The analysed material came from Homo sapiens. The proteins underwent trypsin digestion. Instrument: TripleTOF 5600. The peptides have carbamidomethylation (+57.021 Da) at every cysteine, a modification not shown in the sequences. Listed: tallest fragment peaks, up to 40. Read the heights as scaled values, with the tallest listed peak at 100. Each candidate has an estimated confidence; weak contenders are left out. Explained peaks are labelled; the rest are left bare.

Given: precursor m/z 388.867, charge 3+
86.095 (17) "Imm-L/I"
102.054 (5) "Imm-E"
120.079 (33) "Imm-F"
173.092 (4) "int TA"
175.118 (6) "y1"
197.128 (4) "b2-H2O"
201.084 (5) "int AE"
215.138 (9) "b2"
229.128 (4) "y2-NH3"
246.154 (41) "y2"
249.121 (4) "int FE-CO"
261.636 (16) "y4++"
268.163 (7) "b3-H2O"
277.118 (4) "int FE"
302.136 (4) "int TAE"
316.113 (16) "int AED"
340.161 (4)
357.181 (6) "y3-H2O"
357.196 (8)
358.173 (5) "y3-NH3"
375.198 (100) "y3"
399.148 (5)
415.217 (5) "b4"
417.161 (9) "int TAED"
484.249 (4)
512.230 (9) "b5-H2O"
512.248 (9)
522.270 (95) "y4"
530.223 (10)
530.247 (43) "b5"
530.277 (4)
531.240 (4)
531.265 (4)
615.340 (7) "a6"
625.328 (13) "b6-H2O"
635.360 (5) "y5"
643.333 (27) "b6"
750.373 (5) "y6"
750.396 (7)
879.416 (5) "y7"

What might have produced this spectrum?
LTAEDLFEAR
Conf.: secure, 99%
Could also be: nothing close

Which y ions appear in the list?
y1, y2, y3, y4, y5, y6 and y7.

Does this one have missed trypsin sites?
Count: 0.